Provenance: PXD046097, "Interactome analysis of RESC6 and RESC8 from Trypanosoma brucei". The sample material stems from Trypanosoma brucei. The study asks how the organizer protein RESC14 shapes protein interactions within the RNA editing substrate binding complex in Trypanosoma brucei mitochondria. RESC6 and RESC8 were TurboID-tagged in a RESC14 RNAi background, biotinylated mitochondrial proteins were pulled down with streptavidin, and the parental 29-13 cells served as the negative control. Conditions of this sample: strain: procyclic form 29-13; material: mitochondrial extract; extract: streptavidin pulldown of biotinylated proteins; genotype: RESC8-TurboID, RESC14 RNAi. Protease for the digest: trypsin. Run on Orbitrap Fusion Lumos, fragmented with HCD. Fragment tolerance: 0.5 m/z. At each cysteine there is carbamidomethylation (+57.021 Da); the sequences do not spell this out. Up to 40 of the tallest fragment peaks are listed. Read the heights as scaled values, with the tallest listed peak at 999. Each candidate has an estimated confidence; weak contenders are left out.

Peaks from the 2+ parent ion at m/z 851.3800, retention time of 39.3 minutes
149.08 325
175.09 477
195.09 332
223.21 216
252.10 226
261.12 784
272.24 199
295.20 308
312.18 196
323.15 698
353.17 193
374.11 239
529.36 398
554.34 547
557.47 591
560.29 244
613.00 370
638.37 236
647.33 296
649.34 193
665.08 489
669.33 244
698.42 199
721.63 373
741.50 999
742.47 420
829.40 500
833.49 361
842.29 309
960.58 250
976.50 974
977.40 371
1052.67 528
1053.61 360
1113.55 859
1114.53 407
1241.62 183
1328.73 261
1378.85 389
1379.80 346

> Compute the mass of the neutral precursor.
1700.745 Da, obtained as 2 × (m/z − 1.00728).

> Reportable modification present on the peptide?
No, nothing to report.

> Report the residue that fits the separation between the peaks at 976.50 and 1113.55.
For a gap of 137.05, the match is histidine (H), with residue mass 137.06.

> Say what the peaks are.
175.09: y1, 261.12: b2, 295.20: y2-NH3, 312.18: y2, 374.11: b3, 554.34: y4, 557.47: y8²⁺, 665.08: y10²⁺, 669.33: y5, 698.42: a6, 721.63: y11²⁺, 829.40: y6, 842.29: prec-H2O²⁺, 976.50: y7, 977.40: y7 isotope, 1113.55: y8, 1114.53: y8 isotope, 1241.62: y9, 1328.73: y10

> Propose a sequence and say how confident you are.
MELSQHFCDELHR
Est. probability: 0.99
Alternatives: none close

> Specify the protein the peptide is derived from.
Paraflagellar rod component (Tb06.4F7.140, Q586B2), residues 62 to 74.

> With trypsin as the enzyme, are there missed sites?
The peptide contains none.

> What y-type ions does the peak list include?
y1, y2, y4, y5, y6, y7, y8, y9, y10 and y11.